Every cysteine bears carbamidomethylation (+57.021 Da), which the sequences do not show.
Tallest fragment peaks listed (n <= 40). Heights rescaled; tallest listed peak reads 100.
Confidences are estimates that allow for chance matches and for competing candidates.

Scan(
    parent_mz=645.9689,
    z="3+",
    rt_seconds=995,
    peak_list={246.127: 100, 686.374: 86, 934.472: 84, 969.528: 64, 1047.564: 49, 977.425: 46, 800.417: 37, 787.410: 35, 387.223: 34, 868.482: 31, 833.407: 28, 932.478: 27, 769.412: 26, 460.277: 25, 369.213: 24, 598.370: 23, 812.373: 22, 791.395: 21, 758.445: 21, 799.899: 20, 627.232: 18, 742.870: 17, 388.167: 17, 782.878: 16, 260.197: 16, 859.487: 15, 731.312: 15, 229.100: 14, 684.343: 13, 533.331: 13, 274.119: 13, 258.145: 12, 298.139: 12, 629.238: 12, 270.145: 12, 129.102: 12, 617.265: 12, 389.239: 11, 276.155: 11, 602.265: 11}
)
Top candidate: CLNYTNHTVM[+15.9949]PEALEK 99%
Modifications: oxidation on M10
Formula: C82H130N22O28S2
Theoretical neutral mass: 1934.8866 Da
Intensity explained: 46%
Annotated peaks: 129.10 y1-H2O, 246.13 a2, 258.15 y2-H2O, 274.12 b2, 276.16 y2, 298.14 internal PEA, 388.17 b3, 389.24 y3, 460.28 y4, 617.27 b10-NH3^2+, 684.34 y12-H2O^2+, 686.37 y6, 769.41 y7-CH4SO, 833.41 y7, 868.48 y8-CH4SO, 932.48 y8, 969.53 y9-CH4SO

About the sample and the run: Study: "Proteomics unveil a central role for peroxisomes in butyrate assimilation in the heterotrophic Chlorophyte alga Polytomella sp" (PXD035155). Sample species: Polytomella sp. SAG 198.80. The sample: strain: SAG 198.80; material: cells; medium: HAP medium with acetate (1 gC/L); time: exponential growth phase. The proteins underwent trypsin digestion. Spectrometer: Q Exactive HF.